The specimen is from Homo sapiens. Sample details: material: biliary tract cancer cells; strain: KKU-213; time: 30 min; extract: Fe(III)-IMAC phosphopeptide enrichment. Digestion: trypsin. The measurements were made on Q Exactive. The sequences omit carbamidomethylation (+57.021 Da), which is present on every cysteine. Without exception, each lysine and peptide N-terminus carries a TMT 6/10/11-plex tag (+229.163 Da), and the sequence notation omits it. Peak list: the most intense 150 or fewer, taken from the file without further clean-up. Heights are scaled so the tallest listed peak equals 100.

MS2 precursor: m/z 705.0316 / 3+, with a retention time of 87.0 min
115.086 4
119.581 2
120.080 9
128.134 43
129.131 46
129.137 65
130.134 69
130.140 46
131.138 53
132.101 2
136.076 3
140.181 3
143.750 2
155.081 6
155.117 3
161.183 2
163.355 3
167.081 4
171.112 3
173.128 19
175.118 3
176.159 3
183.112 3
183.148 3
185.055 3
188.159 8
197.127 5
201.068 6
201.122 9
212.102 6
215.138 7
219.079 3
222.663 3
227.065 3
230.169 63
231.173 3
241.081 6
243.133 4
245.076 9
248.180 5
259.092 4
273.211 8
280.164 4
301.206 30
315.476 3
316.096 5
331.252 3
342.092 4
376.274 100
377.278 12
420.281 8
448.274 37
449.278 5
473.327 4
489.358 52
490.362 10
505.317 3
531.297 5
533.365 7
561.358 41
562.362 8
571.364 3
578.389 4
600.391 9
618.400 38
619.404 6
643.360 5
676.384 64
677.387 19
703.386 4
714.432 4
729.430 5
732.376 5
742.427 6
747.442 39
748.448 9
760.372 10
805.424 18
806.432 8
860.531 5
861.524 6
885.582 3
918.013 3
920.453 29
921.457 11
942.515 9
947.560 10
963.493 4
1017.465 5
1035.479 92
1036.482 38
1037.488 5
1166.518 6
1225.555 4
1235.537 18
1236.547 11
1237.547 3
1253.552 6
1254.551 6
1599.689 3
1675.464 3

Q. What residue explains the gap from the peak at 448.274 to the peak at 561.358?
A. The two peaks differ by 113.084; this matches leucine or isoleucine (L/I), residue mass 113.084.

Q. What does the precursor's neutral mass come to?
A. Result 2112.073 Da; calc: (m/z − 1.00728) × 3.

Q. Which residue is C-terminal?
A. Lysine [K].

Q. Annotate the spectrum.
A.
  376.274 y1
  489.358 y2
  618.400 y3
  747.442 y4
  860.531 y5
  947.560 y6
  301.206 b1
  448.274 b2
  561.358 b3
  676.384 b4
  805.424 b5
  920.453 b6
  1035.479 b7
  1166.518 b8
  1253.552 b9
  600.391 y3-H2O
  729.430 y4-H2O
  1017.465 b7-H2O
  1235.537 b9-H2O
  273.211 a1
  420.281 a2
  533.365 a3
  1225.555 a9
  173.128 int. SL-CO
  183.112 int. SL-H2O
  201.068 int. MS-H2O
  201.122 int. SL
  215.138 int. LE-CO
  219.079 int. MS
  227.065 int. DE-H2O
  241.081 int. EE-H2O
  243.133 int. LE
  245.076 int. DE
  259.092 int. EE
  120.080 Imm-F
  230.169 whole tag
  128.134 reporter ion
  129.131 reporter ion
  129.137 reporter ion
  130.134 reporter ion
  130.140 reporter ion
  131.138 reporter ion
  231.173 whole tag 13C
  377.278 y1 13C
  449.278 b2 13C
  490.362 y2 13C
  562.362 b3 13C
  619.404 y3 13C
  677.387 b4 13C
  748.448 y4 13C
  806.432 b5 13C
  921.457 b6 13C
  1036.482 b7 13C
  1037.488 b7 13C2
  1236.547 b9-H2O 13C
  1237.547 b9-H2O 13C2
  1254.551 b9 13C

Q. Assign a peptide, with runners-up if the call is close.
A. {"AFLDEDDMSLEEIK": 0.99}

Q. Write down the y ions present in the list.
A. y1, y2, y3, y4, y5 and y6.